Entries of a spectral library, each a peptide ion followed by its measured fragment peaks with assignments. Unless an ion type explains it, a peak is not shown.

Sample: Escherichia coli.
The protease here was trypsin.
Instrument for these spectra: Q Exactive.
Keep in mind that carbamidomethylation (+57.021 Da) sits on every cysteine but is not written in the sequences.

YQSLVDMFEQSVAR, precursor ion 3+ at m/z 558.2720
101.071; 50 Q immonium / 102.055; 88 E immonium / 104.053; 126 M immonium /
120.081; 1000 F immonium / 136.076; 415 Y immonium / 158.092; 49 y1-NH3 /
159.113; 36 int. SV-CO / 173.128; 93 int. SL-CO / 175.119; 230 y1 /
187.108; 38 int. SV / 201.123; 87 int. SL / 219.080; 42 int. DM-CO /
229.130; 55 y2-NH3 / 246.156; 166 y2 / 247.075; 34 int. DM /
249.123; 50 int. FE-CO / 271.656; 66 y5-H2O^2+ / 275.102; 62 b2-NH3 /
277.118; 89 int. FE / 292.129; 146 b2 / 345.224; 93 y3 /
361.151; 91 b3-H2O / 379.161; 45 b3 / 432.256; 302 y4 /
542.305; 54 y5-H2O / 543.288; 67 y5-NH3 / 560.315; 326 y5 /
671.347; 67 y6-H2O / 689.359; 226 y6 / 706.340; 50 b6 /
836.424; 86 y7
Chance of being right: 0.99